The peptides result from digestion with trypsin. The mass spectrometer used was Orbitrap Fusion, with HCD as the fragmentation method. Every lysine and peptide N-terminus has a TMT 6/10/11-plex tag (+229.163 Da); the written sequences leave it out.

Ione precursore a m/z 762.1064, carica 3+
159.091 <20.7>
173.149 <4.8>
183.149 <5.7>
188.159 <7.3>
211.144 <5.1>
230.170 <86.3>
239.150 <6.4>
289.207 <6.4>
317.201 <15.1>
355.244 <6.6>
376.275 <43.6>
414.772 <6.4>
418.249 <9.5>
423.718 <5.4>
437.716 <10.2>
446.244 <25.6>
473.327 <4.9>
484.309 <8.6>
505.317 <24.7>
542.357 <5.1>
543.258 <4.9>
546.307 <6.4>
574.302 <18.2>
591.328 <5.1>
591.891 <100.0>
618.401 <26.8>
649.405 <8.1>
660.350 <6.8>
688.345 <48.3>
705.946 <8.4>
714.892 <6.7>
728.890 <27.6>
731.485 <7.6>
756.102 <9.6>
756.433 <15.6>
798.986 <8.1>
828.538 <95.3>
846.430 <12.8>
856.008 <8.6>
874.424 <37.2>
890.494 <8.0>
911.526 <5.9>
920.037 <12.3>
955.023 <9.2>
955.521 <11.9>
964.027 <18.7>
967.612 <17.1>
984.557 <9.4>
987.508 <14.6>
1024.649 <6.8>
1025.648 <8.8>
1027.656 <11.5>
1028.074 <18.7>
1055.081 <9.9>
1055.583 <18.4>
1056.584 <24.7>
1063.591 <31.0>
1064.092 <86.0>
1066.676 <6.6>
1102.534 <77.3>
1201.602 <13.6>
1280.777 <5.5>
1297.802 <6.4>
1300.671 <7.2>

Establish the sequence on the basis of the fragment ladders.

Taking the precursor at m/z 762.1064 with its charge of 3+, we get a neutral mass of 2283.297 Da.

y series | from C-terminus | start H2O + H+ (19.018):
y1 376.275: +357.257 = K(+229.16)
y2 505.317: +129.042 = E
y3 618.401: +113.084 = L/I
y4 731.485: +113.084 = L/I
y5 828.538: +97.053 = P
y? 1297.802: +469.264 = an unassigned stretch
From the final y ion to the full peptide (MH+): 986.50 = an unassigned stretch

Beginning at a proton (1.007), read the b ions from the N-terminus:
b1 317.201: +316.194 = S with the terminal +229.16
b2 446.244: +129.043 = E
b3 574.302: +128.058 = Q
b4 688.345: +114.043 = N
b5 874.424: +186.079 = W
b6 987.508: +113.084 = L/I
b7 1102.534: +115.026 = D
b8 1201.602: +99.068 = V
b9 1300.671: +99.069 = V

Across the two ladders, b 1300.671 to the complement of y 828.538: 156.10 = R

The spectrum is assigned to SEQNWIDVVRPIIEK, calculated mass 2283.299 Da. Caveat: nothing in these steps tells L from I.

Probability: 99%
Assigned peaks:
ion	m/z
y8++	591.891
y5+	828.538
whole tag	230.170
b7+	1102.534
b4+	688.345
y1+	376.275
b5+	874.424
b10++	728.890
y3+	618.401
b2+	446.244
y2+	505.317
Imm-W	159.091
b3+	574.302
y6-NH3+	967.612
prec-NH3+++	756.433
b1+	317.201
b6+	987.508
b8+	1201.602
a5+	846.430
y13++	920.037
b14++ M+1	955.521
prec-H2O+++	756.102
a2+	418.249
y14++	984.557
b14++	955.023
y12++	856.008
y6-NH3++	484.309
y10++	705.946
y9++	649.405
y11++	798.986
b13++	890.494
y4+	731.485
b9+	1300.671
a4+	660.350
internal VVR	355.244
y7-NH3+	1066.676
a3+	546.307
y5++	414.772
a1+	289.207
y9+	1297.802
y13-NH3++	911.526
internal PI-CO	183.149
y9-NH3+	1280.777
internal PI	211.144
y7++	542.357